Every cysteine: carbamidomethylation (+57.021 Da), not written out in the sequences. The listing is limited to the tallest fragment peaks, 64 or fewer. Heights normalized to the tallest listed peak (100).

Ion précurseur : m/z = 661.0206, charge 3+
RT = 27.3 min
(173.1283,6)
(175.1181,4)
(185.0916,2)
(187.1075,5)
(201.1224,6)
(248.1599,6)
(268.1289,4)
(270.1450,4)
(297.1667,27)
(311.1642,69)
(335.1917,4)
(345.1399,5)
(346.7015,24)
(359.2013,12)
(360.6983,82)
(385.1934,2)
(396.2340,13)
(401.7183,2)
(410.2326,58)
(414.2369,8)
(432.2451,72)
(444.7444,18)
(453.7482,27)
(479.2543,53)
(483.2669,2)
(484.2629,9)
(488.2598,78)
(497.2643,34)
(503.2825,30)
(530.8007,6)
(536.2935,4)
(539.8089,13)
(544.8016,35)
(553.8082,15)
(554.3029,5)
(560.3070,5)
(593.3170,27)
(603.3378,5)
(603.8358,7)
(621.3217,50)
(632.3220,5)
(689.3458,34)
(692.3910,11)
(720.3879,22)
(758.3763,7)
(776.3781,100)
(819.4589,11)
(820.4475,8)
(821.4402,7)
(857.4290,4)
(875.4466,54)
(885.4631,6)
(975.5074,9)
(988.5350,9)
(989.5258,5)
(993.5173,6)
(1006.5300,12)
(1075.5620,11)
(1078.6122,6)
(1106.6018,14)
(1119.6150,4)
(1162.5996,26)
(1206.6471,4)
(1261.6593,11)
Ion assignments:
248.1599: y2
335.1917: y3
432.2451: y4
503.2825: y5
632.3220: y6
689.3458: y7
776.3781: y8
875.4466: y9
988.5350: y10
1075.5620: y11
1162.5996: y12
1261.6593: y13
385.1934: b3
484.2629: b4
621.3217: b5
311.1642: b5^2+
720.3879: b6
360.6983: b6^2+
819.4589: b7
410.2326: b7^2+
453.7482: b8^2+
993.5173: b9
497.2643: b9^2+
1106.6018: b10
553.8082: b10^2+
603.3378: b11^2+
414.2369: y4-18
857.4290: y9-18
401.7183: b7-17^2+
444.7444: b8-18^2+
975.5074: b9-18
488.2598: b9-18^2+
544.8016: b10-18^2+
692.3910: a6
1078.6122: a10
173.1283: internal-SL-28
185.0916: internal-PS
187.1075: internal-VS
201.1224: internal-SL
345.1399: internal-SGEA
603.8358: b11^2+ isotope
Call: NNRVHVVSSLVSGEAPSTK
Chance of being right: 0.99
PTMs: none
Calculated monoisotopic mass: 1980.0389 Da
Precursor error: +0.6 ppm
Bonds covered: 15 of 18
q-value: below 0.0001
Protein match: Large ribosomal subunit protein uL4 (rplD, Q0RRS0)
Residues: 134-152
Taxon: Frankia alni
Measured neutral mass: 1980.040 Da

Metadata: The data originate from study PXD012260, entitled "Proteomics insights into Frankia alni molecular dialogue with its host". The sample derives from Frankia alni ACN14a. The sample: strain: ACN14a. The digesting enzyme was trypsin. MS/MS acquired on Q Exactive.